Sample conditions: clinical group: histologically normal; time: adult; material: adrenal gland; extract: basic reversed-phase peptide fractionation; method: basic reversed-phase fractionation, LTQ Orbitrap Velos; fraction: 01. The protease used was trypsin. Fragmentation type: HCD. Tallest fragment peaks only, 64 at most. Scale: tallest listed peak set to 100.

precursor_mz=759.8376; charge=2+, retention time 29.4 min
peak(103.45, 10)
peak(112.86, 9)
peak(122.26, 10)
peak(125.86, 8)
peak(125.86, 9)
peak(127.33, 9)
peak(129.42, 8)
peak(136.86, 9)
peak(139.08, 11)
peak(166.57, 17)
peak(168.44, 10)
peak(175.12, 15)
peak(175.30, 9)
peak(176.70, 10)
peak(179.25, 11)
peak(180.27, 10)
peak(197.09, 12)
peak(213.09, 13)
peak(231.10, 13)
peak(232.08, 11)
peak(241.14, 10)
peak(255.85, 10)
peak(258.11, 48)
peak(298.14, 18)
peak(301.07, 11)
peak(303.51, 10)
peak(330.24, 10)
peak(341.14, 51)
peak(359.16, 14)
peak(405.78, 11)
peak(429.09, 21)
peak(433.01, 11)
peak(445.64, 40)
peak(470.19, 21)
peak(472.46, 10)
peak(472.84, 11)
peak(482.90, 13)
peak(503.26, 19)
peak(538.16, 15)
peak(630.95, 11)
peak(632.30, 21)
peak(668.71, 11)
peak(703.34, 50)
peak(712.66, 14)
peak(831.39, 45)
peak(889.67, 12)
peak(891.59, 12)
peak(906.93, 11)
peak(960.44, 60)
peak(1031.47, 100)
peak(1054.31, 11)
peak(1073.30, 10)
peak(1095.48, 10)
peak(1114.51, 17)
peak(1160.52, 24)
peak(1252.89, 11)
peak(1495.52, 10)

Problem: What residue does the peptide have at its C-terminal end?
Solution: It is arginine (R).

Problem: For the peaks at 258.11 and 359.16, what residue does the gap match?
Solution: Measured gap 101.05 versus residue mass 101.05: a match to threonine (T).

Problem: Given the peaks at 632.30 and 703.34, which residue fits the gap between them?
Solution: The step is 71.04; alanine (A) has residue mass 71.04 and matches it.

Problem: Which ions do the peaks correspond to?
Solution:
m/z 175.12: y1 +R
m/z 503.26: y4 +EQA
m/z 632.30: y5 +E
m/z 703.34: y6 +A
m/z 831.39: y7 +Q
m/z 960.44: y8 +E
m/z 1031.47: y9 +A
m/z 1160.52: y10 +E
m/z 258.11: b2 +[Carbamyl]-DV
m/z 359.16: b3 +T
m/z 341.14: b3-H2O
m/z 470.19: b4-H2O
m/z 213.09: internal TE-H2O
m/z 231.10: internal TE

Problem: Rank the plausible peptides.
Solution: [Carbamyl]-DVTEAEQAEEQAR [0.99]

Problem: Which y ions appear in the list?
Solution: y1, y4, y5, y6, y7, y8, y9 and y10.

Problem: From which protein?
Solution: Transducin beta-like protein 3 (TBL3, Q12788), residues 634 to 646.

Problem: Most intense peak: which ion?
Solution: m/z 1031.47: y9, the last 9 residues (AEQAEEQAR), charge 1+.